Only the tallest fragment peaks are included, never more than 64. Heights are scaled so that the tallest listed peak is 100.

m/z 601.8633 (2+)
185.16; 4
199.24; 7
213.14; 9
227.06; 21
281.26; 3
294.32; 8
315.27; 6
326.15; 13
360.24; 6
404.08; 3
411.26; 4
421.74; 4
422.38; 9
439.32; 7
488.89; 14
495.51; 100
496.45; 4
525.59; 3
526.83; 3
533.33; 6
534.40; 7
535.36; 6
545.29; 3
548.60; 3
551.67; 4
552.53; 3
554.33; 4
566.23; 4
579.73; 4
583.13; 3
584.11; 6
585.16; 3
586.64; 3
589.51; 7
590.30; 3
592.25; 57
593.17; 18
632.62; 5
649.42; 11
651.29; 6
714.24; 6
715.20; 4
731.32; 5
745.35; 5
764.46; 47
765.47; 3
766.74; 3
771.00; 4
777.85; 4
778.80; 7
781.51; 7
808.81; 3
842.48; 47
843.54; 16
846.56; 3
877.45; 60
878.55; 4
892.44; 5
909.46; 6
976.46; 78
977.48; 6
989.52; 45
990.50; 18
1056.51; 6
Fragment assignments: 294.32 y2, 422.38 y3, 649.42 y5, 764.46 y6, 877.45 y7, 976.46 y8, 488.89 y8++, 227.06 b2, 326.15 b3, 554.33 b5, 781.51 b7, 909.46 b8, 1056.51 b9, 651.29 b6-NH3, 892.44 b8-NH3, 199.24 a2, 411.26 a4, 765.47 y6 isotope, 878.55 y7 isotope, 977.48 y8 isotope
Candidate peptides:
  LLVIDNLQFK (prob. 99%)
Modified residues: none; Precursor mass error: +4.1 ppm; Share of listed intensity explained: 41%; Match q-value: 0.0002; Neutral mass: 1201.712 Da; Order not fixed by the main ion series: N6-L7

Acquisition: Species in the dataset: Bathymodiolus thermophilus and Bathymodiolus azoricus. Sample conditions: material: gill tissue. The proteins were cleaved with trypsin. Fragment masses are of low resolution, good to about 0.5 m/z.